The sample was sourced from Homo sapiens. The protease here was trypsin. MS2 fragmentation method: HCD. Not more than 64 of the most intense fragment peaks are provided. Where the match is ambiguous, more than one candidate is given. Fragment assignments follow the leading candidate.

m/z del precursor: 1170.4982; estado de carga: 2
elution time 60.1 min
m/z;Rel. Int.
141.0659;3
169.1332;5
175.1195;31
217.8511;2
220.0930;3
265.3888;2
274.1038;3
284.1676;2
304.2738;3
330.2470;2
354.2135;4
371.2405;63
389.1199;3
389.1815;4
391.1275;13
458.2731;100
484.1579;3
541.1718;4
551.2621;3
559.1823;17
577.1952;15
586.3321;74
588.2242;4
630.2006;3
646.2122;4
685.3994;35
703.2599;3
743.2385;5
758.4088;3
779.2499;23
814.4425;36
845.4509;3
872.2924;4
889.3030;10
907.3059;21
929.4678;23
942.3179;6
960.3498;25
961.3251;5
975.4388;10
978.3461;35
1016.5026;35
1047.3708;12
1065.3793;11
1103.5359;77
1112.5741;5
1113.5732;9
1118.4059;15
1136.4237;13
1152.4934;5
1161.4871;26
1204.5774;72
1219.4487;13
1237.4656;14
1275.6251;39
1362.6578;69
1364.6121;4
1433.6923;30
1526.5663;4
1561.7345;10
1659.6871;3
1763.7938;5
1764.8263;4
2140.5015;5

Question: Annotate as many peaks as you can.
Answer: y1 175.1195 | y3 371.2405 | y4 458.2731 | y5 586.3321 | y6 685.3994 | y7 814.4425 | y8 929.4678 | y9 1016.5026 | y10 1103.5359 | y11 1204.5774 | y12 1275.6251 | y13 1362.6578 | y14 1433.6923 | y15 1561.7345 | y17 1763.7938 | y19^2+ 975.4388 | b4 391.1275 | b6 577.1952 | b8 779.2499 | b9 907.3059 | b10 978.3461 | b11 1065.3793 | b12 1136.4237 | b13 1237.4656 | b16 1526.5663 | y3-NH3 354.2135 | b6-H2O 559.1823 | b7-H2O 646.2122 | b9-H2O 889.3030 | b10-H2O 960.3498 | b10-NH3 961.3251 | b11-H2O 1047.3708 | b12-H2O 1118.4059 | b13-H2O 1219.4487 | precursor-H2O^2+ 1161.4871 | int GES 274.1038

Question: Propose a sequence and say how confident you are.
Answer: MGSDGESDQASATSSDEVQSPVR
ID confidence: 0.98
Not ruled out: none found